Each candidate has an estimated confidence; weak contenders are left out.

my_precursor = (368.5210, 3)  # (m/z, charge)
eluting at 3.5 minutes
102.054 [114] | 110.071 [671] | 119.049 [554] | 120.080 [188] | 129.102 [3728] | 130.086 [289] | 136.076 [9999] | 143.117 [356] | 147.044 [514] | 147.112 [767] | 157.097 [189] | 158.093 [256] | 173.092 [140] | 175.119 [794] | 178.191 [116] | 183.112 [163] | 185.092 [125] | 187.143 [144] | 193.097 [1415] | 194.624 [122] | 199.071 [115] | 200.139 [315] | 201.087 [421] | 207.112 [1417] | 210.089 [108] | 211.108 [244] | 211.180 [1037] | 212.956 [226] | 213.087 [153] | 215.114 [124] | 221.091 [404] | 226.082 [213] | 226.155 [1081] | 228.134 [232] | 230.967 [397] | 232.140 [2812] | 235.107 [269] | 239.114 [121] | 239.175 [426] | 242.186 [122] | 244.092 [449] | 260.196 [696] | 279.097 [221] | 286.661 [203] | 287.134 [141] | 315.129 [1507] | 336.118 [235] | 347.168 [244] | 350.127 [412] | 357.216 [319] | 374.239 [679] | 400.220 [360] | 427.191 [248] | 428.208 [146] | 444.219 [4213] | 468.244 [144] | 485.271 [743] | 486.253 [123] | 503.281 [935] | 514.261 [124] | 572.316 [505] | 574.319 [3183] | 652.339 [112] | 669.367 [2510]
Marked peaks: [(129.102, "a2"), (136.076, "immonium Y"), (157.097, "b2"), (158.093, "y1-NH3"), (175.119, "y1"), (185.092, "int. DP-CO"), (193.097, "int. GY-CO"), (213.087, "int. DP"), (215.114, "y2-NH3"), (221.091, "int. GY"), (226.155, "int. PK"), (232.140, "y2"), (279.097, "int. YD"), (286.661, "y5++"), (336.118, "int. GYD"), (347.168, "y3"), (427.191, "y4-NH3"), (444.219, "y4"), (572.316, "y5"), (652.339, "y6-NH3"), (669.367, "y6")]
First choice: VGYDPKPDGR
Confidence: near certain
Could also be: none close
Mods: none; Chemical formula: C48H74N14O16; Precursor error: +0.4 ppm; Observed mass: 1102.541 Da

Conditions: Cleaved with trypsin. The instrument used was Orbitrap Fusion Lumos.